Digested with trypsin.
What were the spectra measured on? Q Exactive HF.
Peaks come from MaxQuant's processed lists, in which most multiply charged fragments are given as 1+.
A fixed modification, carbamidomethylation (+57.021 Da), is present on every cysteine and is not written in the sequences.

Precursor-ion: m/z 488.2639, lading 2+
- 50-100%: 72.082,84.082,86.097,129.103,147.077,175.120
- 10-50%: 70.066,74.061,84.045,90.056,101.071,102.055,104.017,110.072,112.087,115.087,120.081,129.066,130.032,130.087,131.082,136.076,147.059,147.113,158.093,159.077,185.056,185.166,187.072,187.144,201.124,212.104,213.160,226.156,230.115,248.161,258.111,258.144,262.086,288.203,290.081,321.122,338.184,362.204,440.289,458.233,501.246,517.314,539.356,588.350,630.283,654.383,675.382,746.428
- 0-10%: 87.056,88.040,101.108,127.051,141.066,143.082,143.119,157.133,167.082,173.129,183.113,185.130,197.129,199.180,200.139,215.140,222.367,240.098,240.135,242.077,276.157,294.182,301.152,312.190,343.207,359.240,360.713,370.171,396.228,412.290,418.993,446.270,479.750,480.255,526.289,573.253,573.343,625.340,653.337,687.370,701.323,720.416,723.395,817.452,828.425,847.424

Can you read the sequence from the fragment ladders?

Precursor m/z 488.2639 at 2+ works out to 974.513 Da neutral mass.

y fragments, read from the C-terminus, starting with one water and one proton (19.018):
y1 175.120: +156.102 = R
y2 288.203: +113.083 = L/I
y4 446.270: +158.067 = a gap, perhaps A + S, or G + T
y5 517.314: +71.044 = A
y6 588.350: +71.036 = A
y7 675.382: +87.032 = S
y8 746.428: +71.046 = A
y9 817.452: +71.024 = A
End of the y ladder to MH+: 158.07 = a gap, perhaps A + S, or G + T

b ions read from the N-terminal end; the starting point is a proton (1.007):
b2 159.077: +158.070 = a gap, perhaps A + S, or G + T
b3 230.115: +71.038 = A
b4 301.152: +71.037 = A

Combined: <gap 158.070>AASAA<gap 158.067>LR. These steps give only the mass of each gap. L is written for L/I.

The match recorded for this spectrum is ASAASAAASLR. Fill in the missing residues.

- AS: calculated 158.069, observed 158.070
- AS: calculated 158.069, observed 158.067
The whole peptide comes to 974.515 Da, against 974.513 measured.

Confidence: very high, 99%
Interpreted peaks:
  86.097 immonium L/I
  112.087 immonium R-NH3
  131.082 a(2)
  141.066 b(2)-H2O
  158.093 y(1)-NH3
  159.077 b(2)
  175.120 y(1)
  212.104 b(3)-H2O
  230.115 b(3)
  288.203 y(2)
  301.152 b(4)
  370.171 b(5)-H2O
  446.270 y(4)
  479.750 p-NH3²⁺
  517.314 y(5)
  588.350 y(6)
  675.382 y(7)
  746.428 y(8)
  817.452 y(9)